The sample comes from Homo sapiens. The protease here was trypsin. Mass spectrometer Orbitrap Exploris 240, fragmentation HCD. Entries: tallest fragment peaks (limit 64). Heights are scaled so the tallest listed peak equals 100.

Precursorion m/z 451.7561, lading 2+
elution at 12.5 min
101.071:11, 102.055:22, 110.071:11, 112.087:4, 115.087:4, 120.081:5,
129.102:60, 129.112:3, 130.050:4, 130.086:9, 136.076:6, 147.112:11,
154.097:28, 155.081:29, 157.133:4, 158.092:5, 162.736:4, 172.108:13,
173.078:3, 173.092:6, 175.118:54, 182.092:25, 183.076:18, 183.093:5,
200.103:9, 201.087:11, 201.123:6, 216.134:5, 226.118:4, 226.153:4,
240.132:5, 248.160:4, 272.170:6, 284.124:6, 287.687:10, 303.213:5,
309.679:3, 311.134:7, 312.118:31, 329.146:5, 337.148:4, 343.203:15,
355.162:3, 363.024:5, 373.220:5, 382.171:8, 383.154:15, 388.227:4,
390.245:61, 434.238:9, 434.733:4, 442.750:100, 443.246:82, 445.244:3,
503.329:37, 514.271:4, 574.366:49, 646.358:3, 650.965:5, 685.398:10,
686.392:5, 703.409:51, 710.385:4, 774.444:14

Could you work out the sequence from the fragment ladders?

The precursor m/z of 451.7561 at charge 2+ translates to a neutral mass of 901.498 Da.

The y series is read from the C-terminus and starts from water plus a proton (19.018):
y1 175.118: +156.100 = R
y2 303.213: +128.095 = K
y3 390.245: +87.032 = S
y4 503.329: +113.084 = L/I
y5 574.366: +71.037 = A
y6 703.409: +129.043 = E
y7 774.444: +71.035 = A
What is left from the last y ion to MH+: 128.06 = Q

From the N-terminus, the b series, with one proton (1.007) as its origin:
b2 200.103: +199.096 = maybe A + Q; order not shown
b3 329.146: +129.043 = E

Answer: the peptide is QAEAISKR, with calculated mass 901.498 Da. The ladders do not distinguish L from I.

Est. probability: 99%
Fragment annotation: p-H2O²⁺ at 442.750, p-NH3²⁺ at 443.246, y(3) at 390.245, y(1) at 175.118, y(6) at 703.409, y(5) at 574.366, y(4) at 503.329, b(3)-NH3 at 312.118, b(2)-H2O at 182.092, imm. E at 102.055, b(2)-NH3 at 183.076, b(4)-NH3 at 383.154, y(6)-H2O²⁺ at 343.203, y(7) at 774.444, a(2) at 172.108, a(1) at 101.071, internal AE at 201.087, y(5)²⁺ at 287.687, y(6)-H2O at 685.398, b(2) at 200.103, b(4)-H2O at 382.171, b(3)-H2O at 311.134, internal AE-CO at 173.092, internal IS at 201.123, y(2) at 303.213, b(3) at 329.146, y(1)-NH3 at 158.092, y(3)-NH3 at 373.220, internal SK at 216.134, b(7)-H2O at 710.385, imm. R-NH3 at 112.087, imm. R at 129.112